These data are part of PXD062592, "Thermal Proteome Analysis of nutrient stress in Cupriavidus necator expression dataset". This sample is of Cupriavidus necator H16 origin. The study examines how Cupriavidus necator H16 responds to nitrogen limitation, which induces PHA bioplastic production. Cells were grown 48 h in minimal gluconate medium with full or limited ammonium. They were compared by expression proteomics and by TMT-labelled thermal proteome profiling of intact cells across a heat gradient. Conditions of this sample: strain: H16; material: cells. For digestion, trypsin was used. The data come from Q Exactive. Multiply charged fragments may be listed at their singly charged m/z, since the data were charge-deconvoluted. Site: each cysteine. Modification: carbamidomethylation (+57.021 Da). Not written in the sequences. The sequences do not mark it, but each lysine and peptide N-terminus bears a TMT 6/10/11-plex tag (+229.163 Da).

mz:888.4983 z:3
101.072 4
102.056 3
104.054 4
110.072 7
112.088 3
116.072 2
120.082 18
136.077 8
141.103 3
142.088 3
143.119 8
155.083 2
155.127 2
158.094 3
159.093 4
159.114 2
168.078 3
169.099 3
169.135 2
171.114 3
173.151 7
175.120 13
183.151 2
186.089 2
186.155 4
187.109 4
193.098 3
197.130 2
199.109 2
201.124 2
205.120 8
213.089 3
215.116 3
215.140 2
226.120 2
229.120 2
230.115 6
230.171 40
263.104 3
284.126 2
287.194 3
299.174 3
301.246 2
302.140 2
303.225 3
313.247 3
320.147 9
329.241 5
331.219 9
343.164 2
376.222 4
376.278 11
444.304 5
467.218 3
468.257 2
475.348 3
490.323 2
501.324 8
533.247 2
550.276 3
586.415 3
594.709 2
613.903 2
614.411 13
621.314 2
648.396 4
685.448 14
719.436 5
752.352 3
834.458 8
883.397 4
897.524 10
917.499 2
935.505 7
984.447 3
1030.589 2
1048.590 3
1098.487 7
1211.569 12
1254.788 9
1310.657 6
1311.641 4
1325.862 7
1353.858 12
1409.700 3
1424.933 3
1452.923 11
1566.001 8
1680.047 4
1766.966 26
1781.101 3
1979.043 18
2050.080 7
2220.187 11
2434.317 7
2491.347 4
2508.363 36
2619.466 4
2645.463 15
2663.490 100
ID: TLGLAPDKVVLNTMMAGGGFGR, 99%
Matched intensity: 60%
Cleavages seen: 16 of 21
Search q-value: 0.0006
Protein's organism: Cupriavidus necator
Observed mass: 2662.473 Da
Residues the ladder does not order: P6-D7, G17-G21
Fragment matches: 175.120 (y1), 550.276 (y6), 621.314 (y7), 752.352 (y8), 883.397 (y9), 984.447 (y10), 1098.487 (y11), 1211.569 (y12), 1310.657 (y13), 1409.700 (y14), 1766.966 (y15), 1979.043 (y17), 2050.080 (y18), 2220.187 (y20), 331.219 (b1), 444.304 (b2), 501.324 (b3), 614.411 (b4), 685.448 (b5), 897.524 (b7), 1254.788 (b8), 1353.858 (b9), 1452.923 (b10), 1566.001 (b11), 1680.047 (b12), 1781.101 (b13), 158.094 (y1-NH3), 215.116 (y2-NH3), 533.247 (y6-NH3), 303.225 (a1), 586.415 (a4), 1325.862 (a9), 1424.933 (a10), 2663.490 (parent), 186.089 (int(AGG)), 284.126 (int(APD)), 104.054 (immonium M), 112.088 (immonium R-NH3), 120.082 (immonium F), 230.171 (cleaved tag)